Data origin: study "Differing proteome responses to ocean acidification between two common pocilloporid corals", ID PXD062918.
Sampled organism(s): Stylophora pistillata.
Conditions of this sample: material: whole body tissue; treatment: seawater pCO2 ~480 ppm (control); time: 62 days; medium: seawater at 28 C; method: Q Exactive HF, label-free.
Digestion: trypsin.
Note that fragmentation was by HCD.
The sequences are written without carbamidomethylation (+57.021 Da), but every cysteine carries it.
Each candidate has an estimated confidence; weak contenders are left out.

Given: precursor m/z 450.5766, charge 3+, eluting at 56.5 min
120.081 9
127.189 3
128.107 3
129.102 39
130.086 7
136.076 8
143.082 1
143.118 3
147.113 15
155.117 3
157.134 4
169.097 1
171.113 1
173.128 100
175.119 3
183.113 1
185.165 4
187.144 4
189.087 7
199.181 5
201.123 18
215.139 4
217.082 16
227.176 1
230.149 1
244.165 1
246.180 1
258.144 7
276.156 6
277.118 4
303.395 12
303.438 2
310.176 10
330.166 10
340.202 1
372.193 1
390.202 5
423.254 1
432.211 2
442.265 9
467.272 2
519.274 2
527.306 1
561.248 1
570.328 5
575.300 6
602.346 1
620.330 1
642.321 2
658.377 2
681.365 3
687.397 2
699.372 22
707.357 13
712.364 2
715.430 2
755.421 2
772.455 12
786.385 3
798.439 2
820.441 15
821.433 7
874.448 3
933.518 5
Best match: TVSEILSTKDEK [near certain]
Modified residues: none; Error: -0.4 ppm; Protein: long-chain-fatty-acid--CoA ligase (acsbg2, A0A2B4SCJ5); Location: 665-676
Ion assignments: 129.102 = y1-18 | 130.086 = y1-17 | 147.113 = y1 | 173.128 = a2 | 183.113 = b2-18 | 189.087 = internal ST | 199.181 = internal IL-28 | 201.123 = b2 | 217.082 = internal SE | 227.176 = internal IL | 230.149 = internal TK | 258.144 = y2-18 | 276.156 = y2 | 330.166 = internal SEI | 432.211 = internal STKD | 467.272 = y8^2 | 519.274 = y4 | 575.300 = y10^2 | 620.330 = y5 | 707.357 = y6 | 820.441 = y7 | 933.518 = y8